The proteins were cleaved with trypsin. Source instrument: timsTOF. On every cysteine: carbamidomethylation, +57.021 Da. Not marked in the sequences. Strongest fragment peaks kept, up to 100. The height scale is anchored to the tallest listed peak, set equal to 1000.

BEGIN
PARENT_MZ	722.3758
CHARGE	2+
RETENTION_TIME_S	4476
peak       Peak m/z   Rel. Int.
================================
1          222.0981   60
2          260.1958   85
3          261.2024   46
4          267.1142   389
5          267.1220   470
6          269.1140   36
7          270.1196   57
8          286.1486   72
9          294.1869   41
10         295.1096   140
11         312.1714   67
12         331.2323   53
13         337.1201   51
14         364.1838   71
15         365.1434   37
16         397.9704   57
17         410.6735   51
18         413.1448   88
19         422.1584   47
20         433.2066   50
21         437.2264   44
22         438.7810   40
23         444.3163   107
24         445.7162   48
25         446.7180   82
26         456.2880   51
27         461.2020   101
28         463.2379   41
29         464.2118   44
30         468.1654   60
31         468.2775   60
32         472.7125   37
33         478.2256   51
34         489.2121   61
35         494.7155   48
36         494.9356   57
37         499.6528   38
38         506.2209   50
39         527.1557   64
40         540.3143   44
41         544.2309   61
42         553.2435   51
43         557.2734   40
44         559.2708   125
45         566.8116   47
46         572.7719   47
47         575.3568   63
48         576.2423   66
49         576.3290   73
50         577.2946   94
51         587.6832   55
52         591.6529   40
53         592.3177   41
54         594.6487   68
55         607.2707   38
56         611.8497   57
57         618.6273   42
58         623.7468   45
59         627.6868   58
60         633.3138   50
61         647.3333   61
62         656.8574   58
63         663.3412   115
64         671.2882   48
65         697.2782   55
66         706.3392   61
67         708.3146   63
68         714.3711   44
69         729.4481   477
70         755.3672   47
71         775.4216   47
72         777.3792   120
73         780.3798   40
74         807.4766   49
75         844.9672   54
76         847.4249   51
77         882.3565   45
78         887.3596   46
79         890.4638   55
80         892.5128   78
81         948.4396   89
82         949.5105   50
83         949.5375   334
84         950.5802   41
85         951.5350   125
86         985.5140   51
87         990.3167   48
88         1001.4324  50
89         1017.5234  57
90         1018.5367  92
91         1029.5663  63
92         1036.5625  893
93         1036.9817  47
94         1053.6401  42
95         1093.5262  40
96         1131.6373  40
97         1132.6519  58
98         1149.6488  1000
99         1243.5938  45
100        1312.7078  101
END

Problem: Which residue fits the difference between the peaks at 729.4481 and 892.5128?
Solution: The difference is 163.0647, which corresponds to tyrosine (Y), residue mass 163.0633.

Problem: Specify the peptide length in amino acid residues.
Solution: 13 amino acid residues.

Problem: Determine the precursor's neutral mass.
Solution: Multiplying (m/z − 1.00728) by 2 gives a neutral mass of 1442.737 Da.

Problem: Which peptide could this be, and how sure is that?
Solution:
* MYLSGYGVELAIK	high, 99%

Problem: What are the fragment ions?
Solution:
260.1958  y2
267.1142  a2
295.1096  b2
331.2323  y3
364.1838  int YLS
365.1434  int SGYG
444.3163  y4
566.8116  y11-NH3^2
656.8574  y12^2
729.4481  y7
892.5128  y8
949.5375  y9
1036.5625  y10
1131.6373  y11-H2O
1149.6488  y11
1312.7078  y12

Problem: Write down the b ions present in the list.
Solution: b2.